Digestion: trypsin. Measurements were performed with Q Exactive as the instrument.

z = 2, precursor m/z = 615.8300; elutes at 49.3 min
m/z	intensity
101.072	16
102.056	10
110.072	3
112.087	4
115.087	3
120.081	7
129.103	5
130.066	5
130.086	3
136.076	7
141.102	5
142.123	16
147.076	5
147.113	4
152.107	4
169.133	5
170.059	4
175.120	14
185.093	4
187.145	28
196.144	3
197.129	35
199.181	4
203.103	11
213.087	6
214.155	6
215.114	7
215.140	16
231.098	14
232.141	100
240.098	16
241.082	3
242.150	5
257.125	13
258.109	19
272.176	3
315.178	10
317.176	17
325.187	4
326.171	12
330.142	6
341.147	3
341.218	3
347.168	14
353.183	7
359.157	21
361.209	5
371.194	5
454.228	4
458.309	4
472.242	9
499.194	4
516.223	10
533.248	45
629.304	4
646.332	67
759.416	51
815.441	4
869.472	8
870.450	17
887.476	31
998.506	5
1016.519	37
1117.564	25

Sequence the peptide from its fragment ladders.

The precursor is at m/z 615.8300, its charge is 2+, and its neutral mass is 1229.645 Da.

y series from the C-terminal end, starting value H2O + H+ (19.018):
y1 175.120: +156.102 = R
y2 232.141: +57.021 = G
y3 347.168: +115.027 = D
y4 533.248: +186.080 = W
y5 646.332: +113.084 = L/I
y6 759.416: +113.084 = L/I
y7 887.476: +128.060 = Q
y8 1016.519: +129.043 = E
y9 1117.564: +101.045 = T
Last y -> MH+ (whole peptide): 113.09 = L/I

b series, read from the N-terminus, beginning at a proton (1.007):
b2 215.140: +214.133 = a gap, perhaps L/I + T
b4 472.242: +257.102 = a gap, perhaps A + W, or C(+57.02) + P, or E + Q

This spectrum was matched to ITEQIIWDGR, which has a computed mass of 1229.640 Da. Telling L from I takes more than these masses.

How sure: almost certain, 99%
Marked peaks:
101.072,imm(Q)
102.056,imm(E)
112.087,imm(R-NH3)
175.120,y1
187.145,a2
197.129,b2-H2O
203.103,int. TE-CO
213.087,int. TE-H2O
214.155,int. QI-CO
215.114,y2-NH3
215.140,b2
231.098,int. TE
232.141,y2
240.098,int. EQ-H2O
242.150,int. QI
258.109,int. EQ
326.171,b3-H2O
330.142,y3-NH3
341.147,int. TEQ-H2O
347.168,y3
353.183,int. EQI-H2O
359.157,int. TEQ
371.194,int. EQI
454.228,b4-H2O
472.242,b4
516.223,y4-NH3
533.248,y4
629.304,y5-NH3
646.332,y5
759.416,y6
869.472,y7-H2O
870.450,y7-NH3
887.476,y7
998.506,y8-H2O
1016.519,y8
1117.564,y9